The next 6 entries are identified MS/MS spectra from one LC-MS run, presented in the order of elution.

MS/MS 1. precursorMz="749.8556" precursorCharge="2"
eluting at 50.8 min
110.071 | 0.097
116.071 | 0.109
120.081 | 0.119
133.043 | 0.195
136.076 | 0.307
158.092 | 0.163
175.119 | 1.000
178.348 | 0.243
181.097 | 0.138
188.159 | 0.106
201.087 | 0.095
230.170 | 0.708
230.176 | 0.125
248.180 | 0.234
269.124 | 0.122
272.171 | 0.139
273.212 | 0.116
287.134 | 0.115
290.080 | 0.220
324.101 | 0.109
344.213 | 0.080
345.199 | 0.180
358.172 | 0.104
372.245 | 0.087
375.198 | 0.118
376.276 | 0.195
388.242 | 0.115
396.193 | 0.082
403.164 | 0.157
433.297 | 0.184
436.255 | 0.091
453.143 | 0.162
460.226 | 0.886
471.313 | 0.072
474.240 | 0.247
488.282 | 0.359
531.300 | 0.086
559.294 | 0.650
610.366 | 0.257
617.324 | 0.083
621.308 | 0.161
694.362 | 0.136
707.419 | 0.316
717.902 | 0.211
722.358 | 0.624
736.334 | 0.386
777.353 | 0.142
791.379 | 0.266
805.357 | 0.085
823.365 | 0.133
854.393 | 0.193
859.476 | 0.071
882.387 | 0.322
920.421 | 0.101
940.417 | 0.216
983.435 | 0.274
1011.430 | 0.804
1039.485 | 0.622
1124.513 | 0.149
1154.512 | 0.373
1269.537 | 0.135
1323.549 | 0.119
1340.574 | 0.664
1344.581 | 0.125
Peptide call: [TMT6plex]-DDVYC[Carbamidomethyl]ELAER
Probability: 99%
Runners-up: none close
Ions assigned:
110.071 | 0.097 unassigned
116.071 | 0.109 unassigned
120.081 | 0.119 unassigned
133.043 | 0.195 imm C(cam)
136.076 | 0.307 imm Y
158.092 | 0.163 y_1-NH3
175.119 | 1.000 y_1
178.348 | 0.243 unassigned
181.097 | 0.138 unassigned
188.159 | 0.106 unassigned
201.087 | 0.095 int(AE)
230.170 | 0.708 intact tag
230.176 | 0.125 unassigned
248.180 | 0.234 unassigned
269.124 | 0.122 unassigned
272.171 | 0.139 unassigned
273.212 | 0.116 unassigned
287.134 | 0.115 y_2-NH3
290.080 | 0.220 int(C[Carbamidomethyl]E)
324.101 | 0.109 int(YC[Carbamidomethyl])
344.213 | 0.080 unassigned
345.199 | 0.180 b_1
358.172 | 0.104 y_3-NH3
372.245 | 0.087 unassigned
375.198 | 0.118 y_3
376.276 | 0.195 unassigned
388.242 | 0.115 unassigned
396.193 | 0.082 unassigned
403.164 | 0.157 int(C[Carbamidomethyl]EL)
433.297 | 0.184 unassigned
436.255 | 0.091 unassigned
453.143 | 0.162 int(YC[Carbamidomethyl]E)
460.226 | 0.886 b_2
471.313 | 0.072 unassigned
474.240 | 0.247 unassigned
488.282 | 0.359 y_4
531.300 | 0.086 a_3
559.294 | 0.650 b_3
610.366 | 0.257 unassigned
617.324 | 0.083 y_5
621.308 | 0.161 unassigned
694.362 | 0.136 a_4
707.419 | 0.316 unassigned
717.902 | 0.211 unassigned
722.358 | 0.624 b_4
736.334 | 0.386 unassigned
777.353 | 0.142 y_6
791.379 | 0.266 unassigned
805.357 | 0.085 unassigned
823.365 | 0.133 unassigned
854.393 | 0.193 a_5
859.476 | 0.071 unassigned
882.387 | 0.322 b_5
920.421 | 0.101 unassigned
940.417 | 0.216 y_7
983.435 | 0.274 a_6
1011.430 | 0.804 b_6
1039.485 | 0.622 y_8
1124.513 | 0.149 b_7
1154.512 | 0.373 y_9
1269.537 | 0.135 unassigned
1323.549 | 0.119 unassigned
1340.574 | 0.664 unassigned
1344.581 | 0.125 unassigned

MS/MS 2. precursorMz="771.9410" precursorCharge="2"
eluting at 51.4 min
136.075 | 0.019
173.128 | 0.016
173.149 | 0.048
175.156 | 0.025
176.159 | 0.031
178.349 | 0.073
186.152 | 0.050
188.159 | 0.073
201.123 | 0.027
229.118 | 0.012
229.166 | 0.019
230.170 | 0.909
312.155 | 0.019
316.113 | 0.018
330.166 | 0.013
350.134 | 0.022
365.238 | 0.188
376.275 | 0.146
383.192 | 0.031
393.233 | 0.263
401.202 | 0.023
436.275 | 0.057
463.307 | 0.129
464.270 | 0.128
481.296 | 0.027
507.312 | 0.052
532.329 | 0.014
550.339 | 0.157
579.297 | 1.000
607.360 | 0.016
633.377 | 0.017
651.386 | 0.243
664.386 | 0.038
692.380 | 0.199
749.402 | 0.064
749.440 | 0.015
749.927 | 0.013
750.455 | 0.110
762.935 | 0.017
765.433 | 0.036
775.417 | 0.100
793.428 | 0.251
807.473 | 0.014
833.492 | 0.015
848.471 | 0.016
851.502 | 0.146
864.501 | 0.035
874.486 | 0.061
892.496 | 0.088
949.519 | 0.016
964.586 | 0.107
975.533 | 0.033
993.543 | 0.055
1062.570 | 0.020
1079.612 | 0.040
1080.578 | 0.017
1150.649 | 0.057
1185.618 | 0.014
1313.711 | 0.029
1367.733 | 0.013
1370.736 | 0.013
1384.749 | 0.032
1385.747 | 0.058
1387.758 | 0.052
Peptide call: [TMT6plex]-YADITVTSSK[TMT6plex]
Probability: 99%
Runners-up: none close
Ions assigned:
136.075 | 0.019 imm Y
173.128 | 0.016 int(TV-CO)
173.149 | 0.048 unassigned
175.156 | 0.025 unassigned
176.159 | 0.031 unassigned
178.349 | 0.073 unassigned
186.152 | 0.050 unassigned
188.159 | 0.073 unassigned
201.123 | 0.027 int(TV)
229.118 | 0.012 int(DI)
229.166 | 0.019 unassigned
230.170 | 0.909 intact tag
312.155 | 0.019 int(DIT-H2O)
316.113 | 0.018 unassigned
330.166 | 0.013 int(DIT)
350.134 | 0.022 unassigned
365.238 | 0.188 a_1
376.275 | 0.146 y_1
383.192 | 0.031 unassigned
393.233 | 0.263 b_1
401.202 | 0.023 int(ADIT)
436.275 | 0.057 a_2
463.307 | 0.129 y_2
464.270 | 0.128 b_2
481.296 | 0.027 unassigned
507.312 | 0.052 unassigned
532.329 | 0.014 y_3-H2O
550.339 | 0.157 y_3
579.297 | 1.000 b_3
607.360 | 0.016 unassigned
633.377 | 0.017 y_4-H2O
651.386 | 0.243 y_4
664.386 | 0.038 a_4
692.380 | 0.199 b_4
749.402 | 0.064 unassigned
749.440 | 0.015 unassigned
749.927 | 0.013 unassigned
750.455 | 0.110 y_5
762.935 | 0.017 prec-H2O^2
765.433 | 0.036 a_5
775.417 | 0.100 b_5-H2O
793.428 | 0.251 b_5
807.473 | 0.014 unassigned
833.492 | 0.015 y_6-H2O
848.471 | 0.016 unassigned
851.502 | 0.146 y_6
864.501 | 0.035 a_6
874.486 | 0.061 b_6-H2O
892.496 | 0.088 b_6
949.519 | 0.016 unassigned
964.586 | 0.107 y_7
975.533 | 0.033 b_7-H2O
993.543 | 0.055 b_7
1062.570 | 0.020 b_8-H2O
1079.612 | 0.040 y_8
1080.578 | 0.017 b_8
1150.649 | 0.057 y_9
1185.618 | 0.014 unassigned
1313.711 | 0.029 unassigned
1367.733 | 0.013 unassigned
1370.736 | 0.013 unassigned
1384.749 | 0.032 unassigned
1385.747 | 0.058 unassigned
1387.758 | 0.052 unassigned

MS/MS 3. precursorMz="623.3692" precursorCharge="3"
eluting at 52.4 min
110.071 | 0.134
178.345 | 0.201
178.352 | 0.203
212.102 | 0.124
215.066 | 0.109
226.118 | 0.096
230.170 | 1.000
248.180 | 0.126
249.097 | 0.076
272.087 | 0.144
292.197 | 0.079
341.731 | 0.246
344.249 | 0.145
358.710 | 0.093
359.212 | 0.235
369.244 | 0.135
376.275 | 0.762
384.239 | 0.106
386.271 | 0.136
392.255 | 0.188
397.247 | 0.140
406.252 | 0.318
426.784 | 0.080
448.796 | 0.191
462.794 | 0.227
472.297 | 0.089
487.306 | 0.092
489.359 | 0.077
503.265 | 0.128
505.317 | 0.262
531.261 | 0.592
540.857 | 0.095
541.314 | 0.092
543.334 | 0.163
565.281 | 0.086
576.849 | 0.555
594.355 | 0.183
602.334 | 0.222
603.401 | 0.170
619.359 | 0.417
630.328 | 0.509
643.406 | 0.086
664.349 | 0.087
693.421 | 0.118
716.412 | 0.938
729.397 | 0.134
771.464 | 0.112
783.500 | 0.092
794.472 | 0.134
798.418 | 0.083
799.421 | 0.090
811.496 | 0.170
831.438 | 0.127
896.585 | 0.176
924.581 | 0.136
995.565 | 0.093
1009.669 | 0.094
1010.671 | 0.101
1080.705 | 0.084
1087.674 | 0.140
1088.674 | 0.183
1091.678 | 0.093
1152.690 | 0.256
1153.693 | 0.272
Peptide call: [TMT6plex]-RPQVTLLDPNEK[TMT6plex]
Probability: 99%
Runners-up: none close
Ions assigned:
110.071 | 0.134 unassigned
178.345 | 0.201 unassigned
178.352 | 0.203 unassigned
212.102 | 0.124 int(PN)
215.066 | 0.109 unassigned
226.118 | 0.096 int(PQ)
230.170 | 1.000 intact tag
248.180 | 0.126 unassigned
249.097 | 0.076 unassigned
272.087 | 0.144 unassigned
292.197 | 0.079 unassigned
341.731 | 0.246 unassigned
344.249 | 0.145 unassigned
358.710 | 0.093 y_4^2
359.212 | 0.235 unassigned
369.244 | 0.135 unassigned
376.275 | 0.762 y_1
384.239 | 0.106 unassigned
386.271 | 0.136 b_1
392.255 | 0.188 unassigned
397.247 | 0.140 b_5-H2O^2
406.252 | 0.318 b_5^2
426.784 | 0.080 unassigned
448.796 | 0.191 unassigned
462.794 | 0.227 b_6^2
472.297 | 0.089 unassigned
487.306 | 0.092 y_2-H2O
489.359 | 0.077 unassigned
503.265 | 0.128 unassigned
505.317 | 0.262 y_2
531.261 | 0.592 unassigned
540.857 | 0.095 unassigned
541.314 | 0.092 unassigned
543.334 | 0.163 unassigned
565.281 | 0.086 unassigned
576.849 | 0.555 b_8^2
594.355 | 0.183 b_3-NH3
602.334 | 0.222 y_3-NH3
603.401 | 0.170 unassigned
619.359 | 0.417 y_3
630.328 | 0.509 unassigned
643.406 | 0.086 unassigned
664.349 | 0.087 unassigned
693.421 | 0.118 b_4-NH3
716.412 | 0.938 y_4
729.397 | 0.134 unassigned
771.464 | 0.112 unassigned
783.500 | 0.092 a_5
794.472 | 0.134 b_5-NH3
798.418 | 0.083 unassigned
799.421 | 0.090 unassigned
811.496 | 0.170 b_5
831.438 | 0.127 y_5
896.585 | 0.176 a_6
924.581 | 0.136 b_6
995.565 | 0.093 unassigned
1009.669 | 0.094 unassigned
1010.671 | 0.101 unassigned
1080.705 | 0.084 unassigned
1087.674 | 0.140 unassigned
1088.674 | 0.183 unassigned
1091.678 | 0.093 unassigned
1152.690 | 0.256 b_8
1153.693 | 0.272 b_8+i

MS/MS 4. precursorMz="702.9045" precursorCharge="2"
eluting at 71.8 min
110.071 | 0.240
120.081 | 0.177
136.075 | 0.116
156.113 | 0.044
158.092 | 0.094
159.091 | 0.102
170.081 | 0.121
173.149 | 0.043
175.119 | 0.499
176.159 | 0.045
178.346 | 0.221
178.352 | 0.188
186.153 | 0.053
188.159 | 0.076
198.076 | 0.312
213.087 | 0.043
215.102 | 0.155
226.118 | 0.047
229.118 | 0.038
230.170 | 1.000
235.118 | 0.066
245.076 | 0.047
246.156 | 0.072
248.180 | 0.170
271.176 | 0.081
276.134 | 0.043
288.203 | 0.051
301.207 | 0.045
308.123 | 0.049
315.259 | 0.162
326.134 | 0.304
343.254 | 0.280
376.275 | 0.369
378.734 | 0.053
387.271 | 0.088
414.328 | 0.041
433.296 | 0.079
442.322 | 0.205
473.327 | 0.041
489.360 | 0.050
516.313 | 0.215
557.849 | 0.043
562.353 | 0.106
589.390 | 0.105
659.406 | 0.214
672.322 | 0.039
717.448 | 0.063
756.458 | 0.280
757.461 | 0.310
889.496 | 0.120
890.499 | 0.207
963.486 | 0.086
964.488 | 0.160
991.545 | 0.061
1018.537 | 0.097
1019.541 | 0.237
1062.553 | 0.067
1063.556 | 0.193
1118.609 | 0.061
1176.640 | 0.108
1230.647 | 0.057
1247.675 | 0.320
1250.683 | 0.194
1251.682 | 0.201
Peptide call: [TMT6plex]-LVFQGDEVLR
Probability: 99%
Runners-up: none close
Ions assigned:
110.071 | 0.240 unassigned
120.081 | 0.177 imm F
136.075 | 0.116 unassigned
156.113 | 0.044 unassigned
158.092 | 0.094 y_1-NH3
159.091 | 0.102 unassigned
170.081 | 0.121 unassigned
173.149 | 0.043 unassigned
175.119 | 0.499 y_1
176.159 | 0.045 unassigned
178.346 | 0.221 unassigned
178.352 | 0.188 unassigned
186.153 | 0.053 unassigned
188.159 | 0.076 unassigned
198.076 | 0.312 unassigned
213.087 | 0.043 unassigned
215.102 | 0.155 unassigned
226.118 | 0.047 unassigned
229.118 | 0.038 unassigned
230.170 | 1.000 intact tag
235.118 | 0.066 unassigned
245.076 | 0.047 unassigned
246.156 | 0.072 unassigned
248.180 | 0.170 unassigned
271.176 | 0.081 y_2-NH3
276.134 | 0.043 unassigned
288.203 | 0.051 y_2
301.207 | 0.045 unassigned
308.123 | 0.049 unassigned
315.259 | 0.162 a_1
326.134 | 0.304 unassigned
343.254 | 0.280 b_1
376.275 | 0.369 unassigned
378.734 | 0.053 unassigned
387.271 | 0.088 y_3
414.328 | 0.041 a_2
433.296 | 0.079 unassigned
442.322 | 0.205 b_2
473.327 | 0.041 unassigned
489.360 | 0.050 unassigned
516.313 | 0.215 y_4
557.849 | 0.043 unassigned
562.353 | 0.106 unassigned
589.390 | 0.105 b_3
659.406 | 0.214 unassigned
672.322 | 0.039 unassigned
717.448 | 0.063 b_4
756.458 | 0.280 b_5-H2O
757.461 | 0.310 unassigned
889.496 | 0.120 b_6
890.499 | 0.207 unassigned
963.486 | 0.086 y_8
964.488 | 0.160 unassigned
991.545 | 0.061 unassigned
1018.537 | 0.097 b_7
1019.541 | 0.237 unassigned
1062.553 | 0.067 y_9
1063.556 | 0.193 unassigned
1118.609 | 0.061 unassigned
1176.640 | 0.108 unassigned
1230.647 | 0.057 unassigned
1247.675 | 0.320 unassigned
1250.683 | 0.194 unassigned
1251.682 | 0.201 unassigned

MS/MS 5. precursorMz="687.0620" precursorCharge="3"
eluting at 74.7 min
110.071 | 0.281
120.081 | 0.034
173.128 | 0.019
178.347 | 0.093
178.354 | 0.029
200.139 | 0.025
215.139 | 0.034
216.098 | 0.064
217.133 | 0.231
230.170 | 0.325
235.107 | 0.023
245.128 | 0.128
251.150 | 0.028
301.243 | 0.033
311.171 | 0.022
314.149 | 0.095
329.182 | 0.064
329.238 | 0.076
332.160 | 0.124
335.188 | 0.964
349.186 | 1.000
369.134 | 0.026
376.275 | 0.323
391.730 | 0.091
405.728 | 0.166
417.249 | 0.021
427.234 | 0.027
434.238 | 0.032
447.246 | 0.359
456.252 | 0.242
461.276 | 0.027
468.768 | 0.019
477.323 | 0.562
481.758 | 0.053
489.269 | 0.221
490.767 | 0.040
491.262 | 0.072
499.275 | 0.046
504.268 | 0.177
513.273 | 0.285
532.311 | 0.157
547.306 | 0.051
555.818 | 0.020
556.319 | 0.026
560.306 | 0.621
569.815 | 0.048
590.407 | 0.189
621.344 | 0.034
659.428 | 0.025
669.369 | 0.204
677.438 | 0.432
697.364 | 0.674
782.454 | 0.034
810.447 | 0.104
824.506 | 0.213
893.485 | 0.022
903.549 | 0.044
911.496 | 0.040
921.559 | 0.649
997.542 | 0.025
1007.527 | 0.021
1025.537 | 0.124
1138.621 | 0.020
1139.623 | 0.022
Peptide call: [TMT6plex]-VC[Carbamidomethyl]AHITNIPFSITK[TMT6plex]
Probability: 99%
Runners-up: none close
Ions assigned:
110.071 | 0.281 imm H
120.081 | 0.034 imm F
173.128 | 0.019 unassigned
178.347 | 0.093 unassigned
178.354 | 0.029 unassigned
200.139 | 0.025 unassigned
215.139 | 0.034 int(IT)
216.098 | 0.064 int(TN)
217.133 | 0.231 int(PF-CO)
230.170 | 0.325 intact tag
235.107 | 0.023 int(FS)
245.128 | 0.128 int(PF)
251.150 | 0.028 int(HI)
301.243 | 0.033 a_1
311.171 | 0.022 int(ITN-H2O)
314.149 | 0.095 int(PFS-H2O)
329.182 | 0.064 int(ITN)
329.238 | 0.076 b_1
332.160 | 0.124 int(PFS)
335.188 | 0.964 unassigned
349.186 | 1.000 b_4^2
369.134 | 0.026 int(C[Carbamidomethyl]AH)
376.275 | 0.323 y_1
391.730 | 0.091 unassigned
405.728 | 0.166 b_5^2
417.249 | 0.021 unassigned
427.234 | 0.027 unassigned
434.238 | 0.032 unassigned
447.246 | 0.359 b_6-H2O^2
456.252 | 0.242 b_6^2
461.276 | 0.027 unassigned
468.768 | 0.019 unassigned
477.323 | 0.562 y_2
481.758 | 0.053 unassigned
489.269 | 0.221 b_2
490.767 | 0.040 unassigned
491.262 | 0.072 unassigned
499.275 | 0.046 unassigned
504.268 | 0.177 b_7-H2O^2
513.273 | 0.285 b_7^2
532.311 | 0.157 a_3
547.306 | 0.051 unassigned
555.818 | 0.020 unassigned
556.319 | 0.026 unassigned
560.306 | 0.621 b_3
569.815 | 0.048 b_8^2
590.407 | 0.189 y_3
621.344 | 0.034 unassigned
659.428 | 0.025 y_4-H2O
669.369 | 0.204 a_4
677.438 | 0.432 y_4
697.364 | 0.674 b_4
782.454 | 0.034 a_5
810.447 | 0.104 b_5
824.506 | 0.213 y_5
893.485 | 0.022 b_6-H2O
903.549 | 0.044 y_6-H2O
911.496 | 0.040 b_6
921.559 | 0.649 y_6
997.542 | 0.025 a_7
1007.527 | 0.021 b_7-H2O
1025.537 | 0.124 b_7
1138.621 | 0.020 b_8
1139.623 | 0.022 b_8+i

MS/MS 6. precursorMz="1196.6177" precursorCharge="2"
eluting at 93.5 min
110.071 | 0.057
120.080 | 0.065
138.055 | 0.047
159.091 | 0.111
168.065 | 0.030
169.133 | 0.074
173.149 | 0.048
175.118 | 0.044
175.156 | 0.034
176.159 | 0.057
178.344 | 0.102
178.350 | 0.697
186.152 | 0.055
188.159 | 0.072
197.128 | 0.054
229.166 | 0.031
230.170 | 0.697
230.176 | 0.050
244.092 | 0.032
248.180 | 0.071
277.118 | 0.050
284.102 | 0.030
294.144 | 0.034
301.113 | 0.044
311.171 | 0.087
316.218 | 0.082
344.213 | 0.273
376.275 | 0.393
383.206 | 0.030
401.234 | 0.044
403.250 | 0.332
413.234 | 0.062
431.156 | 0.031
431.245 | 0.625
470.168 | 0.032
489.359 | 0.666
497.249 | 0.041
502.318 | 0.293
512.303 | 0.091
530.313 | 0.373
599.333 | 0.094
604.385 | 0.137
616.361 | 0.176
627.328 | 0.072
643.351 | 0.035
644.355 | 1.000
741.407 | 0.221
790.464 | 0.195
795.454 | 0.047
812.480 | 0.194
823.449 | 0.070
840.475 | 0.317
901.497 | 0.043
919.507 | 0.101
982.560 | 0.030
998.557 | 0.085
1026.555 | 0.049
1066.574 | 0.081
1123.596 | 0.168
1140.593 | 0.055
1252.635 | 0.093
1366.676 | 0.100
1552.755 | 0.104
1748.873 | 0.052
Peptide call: [TMT6plex]-NSVNPVWNEGFEWDLK[TMT6plex]
Probability: 99%
Runners-up: none close
Ions assigned:
110.071 | 0.057 unassigned
120.080 | 0.065 imm F
138.055 | 0.047 unassigned
159.091 | 0.111 imm W
168.065 | 0.030 unassigned
169.133 | 0.074 int(PV-CO)
173.149 | 0.048 unassigned
175.118 | 0.044 unassigned
175.156 | 0.034 unassigned
176.159 | 0.057 unassigned
178.344 | 0.102 unassigned
178.350 | 0.697 unassigned
186.152 | 0.055 unassigned
188.159 | 0.072 unassigned
197.128 | 0.054 int(PV)
229.166 | 0.031 unassigned
230.170 | 0.697 intact tag
230.176 | 0.050 unassigned
244.092 | 0.032 int(NE)
248.180 | 0.071 unassigned
277.118 | 0.050 int(FE)
284.102 | 0.030 unassigned
294.144 | 0.034 unassigned
301.113 | 0.044 int(NEG)
311.171 | 0.087 int(VNP)
316.218 | 0.082 a_1
344.213 | 0.273 b_1
376.275 | 0.393 y_1
383.206 | 0.030 int(PVW)
401.234 | 0.044 unassigned
403.250 | 0.332 a_2
413.234 | 0.062 b_2-H2O
431.156 | 0.031 int(EWD)
431.245 | 0.625 b_2
470.168 | 0.032 unassigned
489.359 | 0.666 y_2
497.249 | 0.041 int(NPVW)
502.318 | 0.293 a_3
512.303 | 0.091 b_3-H2O
530.313 | 0.373 b_3
599.333 | 0.094 unassigned
604.385 | 0.137 y_3
616.361 | 0.176 a_4
627.328 | 0.072 b_4-NH3
643.351 | 0.035 unassigned
644.355 | 1.000 b_4
741.407 | 0.221 b_5
790.464 | 0.195 y_4
795.454 | 0.047 unassigned
812.480 | 0.194 a_6
823.449 | 0.070 b_6-NH3
840.475 | 0.317 b_6
901.497 | 0.043 y_5-H2O
919.507 | 0.101 y_5
982.560 | 0.030 unassigned
998.557 | 0.085 a_7
1026.555 | 0.049 b_7
1066.574 | 0.081 y_6
1123.596 | 0.168 y_7
1140.593 | 0.055 b_8
1252.635 | 0.093 y_8
1366.676 | 0.100 y_9
1552.755 | 0.104 y_10
1748.873 | 0.052 y_12

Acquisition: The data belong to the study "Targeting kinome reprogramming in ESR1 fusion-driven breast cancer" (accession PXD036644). Species in the dataset: Homo sapiens and Mus musculus. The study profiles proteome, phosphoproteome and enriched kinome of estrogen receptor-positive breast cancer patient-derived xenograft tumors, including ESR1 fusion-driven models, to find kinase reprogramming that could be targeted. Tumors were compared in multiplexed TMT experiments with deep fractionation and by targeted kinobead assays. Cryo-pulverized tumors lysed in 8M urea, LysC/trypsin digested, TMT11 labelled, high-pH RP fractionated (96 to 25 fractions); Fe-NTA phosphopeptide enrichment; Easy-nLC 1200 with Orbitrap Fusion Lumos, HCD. The peptides result from digestion with trypsin. Fragmentation technique: HCD.